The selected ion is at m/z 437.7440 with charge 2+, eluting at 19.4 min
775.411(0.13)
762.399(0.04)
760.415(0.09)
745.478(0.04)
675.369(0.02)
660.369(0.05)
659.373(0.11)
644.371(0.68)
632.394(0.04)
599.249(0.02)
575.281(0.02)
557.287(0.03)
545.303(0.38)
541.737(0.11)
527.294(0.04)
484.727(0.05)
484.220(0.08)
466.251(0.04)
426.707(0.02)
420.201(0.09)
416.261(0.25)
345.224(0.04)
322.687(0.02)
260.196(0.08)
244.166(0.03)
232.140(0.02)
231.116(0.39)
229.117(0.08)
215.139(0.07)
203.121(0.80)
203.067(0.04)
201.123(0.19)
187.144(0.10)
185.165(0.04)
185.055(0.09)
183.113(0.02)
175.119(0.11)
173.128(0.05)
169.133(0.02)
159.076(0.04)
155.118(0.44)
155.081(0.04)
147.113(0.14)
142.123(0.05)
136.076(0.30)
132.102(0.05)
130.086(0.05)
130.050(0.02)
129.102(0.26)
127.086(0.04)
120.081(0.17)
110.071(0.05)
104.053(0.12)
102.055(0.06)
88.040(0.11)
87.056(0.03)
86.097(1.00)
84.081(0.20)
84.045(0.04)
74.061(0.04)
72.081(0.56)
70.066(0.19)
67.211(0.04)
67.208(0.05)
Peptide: VMVEAAVR (prob. 0.99)
Elemental formula: C37H67N11O11S; Intensity explained: 45%; Bonds covered: 6 of 7; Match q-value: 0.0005; Source protein: Peptidase M14 domain-containing protein (NEZAVI_LOCUS11112, A0A9P0MRF5); Location: 398-405; Order not shown by the fragments: A6-V7
Fragment annotation: immonium V 72.081; immonium E-H2O 84.045; immonium E 102.055; immonium M 104.053; y1+ 175.119; int(VE-CO) 201.123; a2+ 203.121; int(VE) 229.117; b2+ 231.116; y6++ 322.687; y3+ 345.224; y4+ 416.261; y5-H2O+ 527.294; y5+ 545.303; y6+ 644.371; y7+ 775.411

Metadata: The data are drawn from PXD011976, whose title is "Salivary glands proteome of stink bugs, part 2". Sample source (organism): Nezara viridula. Experimental condition: material: salivary glands; sex and stage: mature female; extract: soluble protein extract, trypsin digest. The protein sample was treated with trypsin for digestion. Tandem mass spectra were obtained on Q Exactive Plus.